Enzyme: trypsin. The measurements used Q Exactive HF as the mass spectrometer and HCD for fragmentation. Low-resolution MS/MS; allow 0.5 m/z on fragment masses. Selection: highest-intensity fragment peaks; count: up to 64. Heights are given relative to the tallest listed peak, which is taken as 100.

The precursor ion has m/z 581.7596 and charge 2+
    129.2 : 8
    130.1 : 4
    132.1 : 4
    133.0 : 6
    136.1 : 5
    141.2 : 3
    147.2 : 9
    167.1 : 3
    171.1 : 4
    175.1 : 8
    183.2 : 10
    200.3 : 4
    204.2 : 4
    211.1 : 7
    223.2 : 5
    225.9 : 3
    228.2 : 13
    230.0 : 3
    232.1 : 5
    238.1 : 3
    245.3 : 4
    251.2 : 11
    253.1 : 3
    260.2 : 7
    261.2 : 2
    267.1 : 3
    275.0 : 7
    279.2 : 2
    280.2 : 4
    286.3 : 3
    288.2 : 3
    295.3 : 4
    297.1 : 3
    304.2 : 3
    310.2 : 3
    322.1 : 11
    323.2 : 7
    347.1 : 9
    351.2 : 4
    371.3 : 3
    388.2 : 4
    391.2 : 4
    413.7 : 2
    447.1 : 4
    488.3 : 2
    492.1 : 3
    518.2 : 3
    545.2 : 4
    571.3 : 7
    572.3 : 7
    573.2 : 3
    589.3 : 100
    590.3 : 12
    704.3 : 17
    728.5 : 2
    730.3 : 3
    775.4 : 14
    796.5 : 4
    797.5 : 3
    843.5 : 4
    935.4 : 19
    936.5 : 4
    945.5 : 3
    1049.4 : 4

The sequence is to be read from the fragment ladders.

The precursor m/z of 581.7596 at charge 2+ translates to a neutral mass of 1161.505 Da.

The y ions, taken from the C-terminus, build up from water plus a proton (19.018):
y1 175.1: +156.1 = R
y2 304.2: +129.1 = E
y3 391.2: +87.0 = S
y5 589.3: +198.1 = a gap that fits P + T, or V + V (order open)
y6 704.3: +115.0 = D
y7 775.4: +71.1 = A
y8 935.4: +160.0 = C(+57.02)
y9 1049.4: +114.0 = N
From the end of the y ladder to the whole peptide (MH+): 113.1 = L/I

From a start of one proton (1.007), the b ions read from the N-terminal end:
b2 228.2: +227.2 = a gap that fits A + R, or K/Q + V, or L/I + N (order open)
b3 388.2: +160.0 = C(+57.02)

That gives LNC(cam)AD<198.1>SER; these steps do not settle the rest. Leu and Ile weigh the same, so both are written L.

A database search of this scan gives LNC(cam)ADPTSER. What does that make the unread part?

PT weighs 198.100, for the gap of 198.1.
The whole peptide comes to 1161.508 Da, against 1161.505 measured.

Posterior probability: 99%
Annotated peaks: y5+ = 589.3, y8+ = 935.4, y6+ = 704.3, y7+ = 775.4, b2+ = 228.2, y5+ isotope = 590.3, y1+ = 175.1, y5-H2O+ = 571.3, y5-NH3+ = 572.3, b2-NH3+ = 211.1, y9+ = 1049.4, b3+ = 388.2, y8+ isotope = 936.5, y3+ = 391.2, y2+ = 304.2, y5-NH3+ isotope = 573.2, b3-NH3+ = 371.3